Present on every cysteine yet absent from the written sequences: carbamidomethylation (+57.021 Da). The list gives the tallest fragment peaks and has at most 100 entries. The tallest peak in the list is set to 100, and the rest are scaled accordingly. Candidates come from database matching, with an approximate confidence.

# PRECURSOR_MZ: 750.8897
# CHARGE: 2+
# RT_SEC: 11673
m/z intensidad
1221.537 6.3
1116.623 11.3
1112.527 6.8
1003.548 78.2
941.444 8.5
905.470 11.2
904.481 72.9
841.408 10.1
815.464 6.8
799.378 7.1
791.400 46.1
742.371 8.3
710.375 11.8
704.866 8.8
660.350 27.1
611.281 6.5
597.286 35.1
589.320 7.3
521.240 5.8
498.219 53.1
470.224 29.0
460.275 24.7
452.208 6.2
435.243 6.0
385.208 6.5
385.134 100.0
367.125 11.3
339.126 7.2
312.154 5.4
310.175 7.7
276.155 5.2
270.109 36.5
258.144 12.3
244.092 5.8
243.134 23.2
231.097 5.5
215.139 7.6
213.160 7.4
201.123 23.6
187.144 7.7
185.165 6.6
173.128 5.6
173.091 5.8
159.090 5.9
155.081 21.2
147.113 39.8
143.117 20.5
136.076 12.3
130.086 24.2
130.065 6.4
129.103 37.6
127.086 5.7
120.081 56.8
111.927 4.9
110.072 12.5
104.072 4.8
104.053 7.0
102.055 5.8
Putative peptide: PGDDIVLMAEALEK
Estimated confidence: strong, 85%
Modifications: none
Calculated monoisotopic mass: 1499.7541 Da
Precursor error: +7.1 ppm
Observed mass: 1499.765 Da
Residues whose order the peaks leave open: P1-G2
Peak identities:
imm E	102.055
imm M	104.053
a2	127.086
y1-18	129.103
y1-17	130.086
y1	147.113
b2	155.081
internal-IV-28	185.165
internal-IV	213.160
internal-LE-28	215.139
internal-LE	243.134
y2-18	258.144
b3	270.109
y2	276.155
b4-18	367.125
b4	385.134
internal-AEAL	385.208
y4	460.275
a5	470.224
b5	498.219
y5	589.320
b6	597.286
y6	660.350
b7	710.375
precursor-17(2+)	742.371
y7	791.400
b8	841.408
y8	904.481
y9	1003.548
b11	1112.527
y10	1116.623

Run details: The sample was taken from Homo sapiens. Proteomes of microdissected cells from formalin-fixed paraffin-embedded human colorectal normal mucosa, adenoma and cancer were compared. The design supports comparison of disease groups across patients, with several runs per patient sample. Recorded for this sample: material: colorectal tissue, microdissected cells (FFPE); clinical group: cancer. Cleavage enzyme: trypsin. MS/MS fragmentation: HCD.